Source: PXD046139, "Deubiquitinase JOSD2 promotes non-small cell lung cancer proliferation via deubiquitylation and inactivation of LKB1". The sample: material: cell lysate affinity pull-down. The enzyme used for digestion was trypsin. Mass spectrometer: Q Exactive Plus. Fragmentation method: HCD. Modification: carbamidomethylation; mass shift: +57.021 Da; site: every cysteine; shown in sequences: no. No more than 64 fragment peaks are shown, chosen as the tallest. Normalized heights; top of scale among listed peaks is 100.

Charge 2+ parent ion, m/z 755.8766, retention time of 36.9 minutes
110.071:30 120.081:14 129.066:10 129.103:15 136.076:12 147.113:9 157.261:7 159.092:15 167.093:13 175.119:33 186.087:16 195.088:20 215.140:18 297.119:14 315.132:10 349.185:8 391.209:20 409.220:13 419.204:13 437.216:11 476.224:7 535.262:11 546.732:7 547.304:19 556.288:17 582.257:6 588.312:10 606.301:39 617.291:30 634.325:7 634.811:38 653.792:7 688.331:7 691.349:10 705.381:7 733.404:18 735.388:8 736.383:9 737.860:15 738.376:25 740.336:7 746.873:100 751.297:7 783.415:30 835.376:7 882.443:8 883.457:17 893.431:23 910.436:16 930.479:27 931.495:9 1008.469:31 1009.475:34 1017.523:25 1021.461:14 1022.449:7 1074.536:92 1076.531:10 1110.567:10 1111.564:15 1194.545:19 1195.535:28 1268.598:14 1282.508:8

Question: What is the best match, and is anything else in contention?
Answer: EIGHGSFGAVYFAR
P(correct): 99%
Runners-up: n/a

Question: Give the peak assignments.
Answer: [(175.119, "y1"), (556.288, "y4"), (783.415, "y7"), (930.479, "y8"), (1017.523, "y9"), (1074.536, "y10"), (606.301, "y11^2"), (634.811, "y12^2"), (691.349, "y13^2"), (437.216, "b4"), (419.204, "b4-18"), (476.224, "b5-18"), (215.140, "a2"), (409.220, "a4"), (746.873, "precursor-18^2"), (129.066, "GA internal"), (167.093, "GH-28 internal"), (195.088, "GH internal"), (110.071, "imm(H)"), (120.081, "imm(F)"), (136.076, "imm(Y)")]

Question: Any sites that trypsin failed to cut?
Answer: No, none.